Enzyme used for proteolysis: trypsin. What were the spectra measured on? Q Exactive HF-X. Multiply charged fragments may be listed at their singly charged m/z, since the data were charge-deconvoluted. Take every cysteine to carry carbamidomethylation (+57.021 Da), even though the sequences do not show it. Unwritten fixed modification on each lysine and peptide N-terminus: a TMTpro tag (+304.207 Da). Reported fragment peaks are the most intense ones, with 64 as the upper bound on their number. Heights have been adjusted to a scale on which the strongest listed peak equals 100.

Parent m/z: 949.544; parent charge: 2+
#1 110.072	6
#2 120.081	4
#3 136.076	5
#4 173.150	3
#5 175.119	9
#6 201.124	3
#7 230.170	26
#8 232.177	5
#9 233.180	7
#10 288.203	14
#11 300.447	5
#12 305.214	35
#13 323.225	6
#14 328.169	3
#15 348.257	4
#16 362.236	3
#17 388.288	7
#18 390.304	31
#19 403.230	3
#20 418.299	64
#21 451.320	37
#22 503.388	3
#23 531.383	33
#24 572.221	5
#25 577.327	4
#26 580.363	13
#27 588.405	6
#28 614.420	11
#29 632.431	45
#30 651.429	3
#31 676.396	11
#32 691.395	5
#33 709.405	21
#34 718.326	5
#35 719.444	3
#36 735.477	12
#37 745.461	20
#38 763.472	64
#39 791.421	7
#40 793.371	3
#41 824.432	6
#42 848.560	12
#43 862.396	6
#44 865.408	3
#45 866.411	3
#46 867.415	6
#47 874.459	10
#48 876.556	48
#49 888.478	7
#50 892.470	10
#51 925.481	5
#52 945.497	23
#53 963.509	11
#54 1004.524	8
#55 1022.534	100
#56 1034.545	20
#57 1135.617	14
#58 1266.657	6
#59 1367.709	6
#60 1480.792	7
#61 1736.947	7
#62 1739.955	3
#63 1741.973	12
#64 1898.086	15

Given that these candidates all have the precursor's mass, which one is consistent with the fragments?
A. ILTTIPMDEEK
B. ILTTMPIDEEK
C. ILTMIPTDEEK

C, namely ILTMIPTDEEK.

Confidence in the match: 99%
Fragment annotation:
451.320,y1
580.363,y2
709.405,y3
824.432,y4
925.481,y5
1022.534,y6
1135.617,y7
1266.657,y8
1367.709,y9
1480.792,y10
418.299,b1
531.383,b2
632.431,b3
763.472,b4
876.556,b5
691.395,y3-H2O
1004.524,y6-H2O
614.420,b3-H2O
745.461,b4-H2O
390.304,a1
503.388,a2
735.477,a4
848.560,a5
1898.086,precursor
572.221,internal-PTDEE
305.214,cleaved tag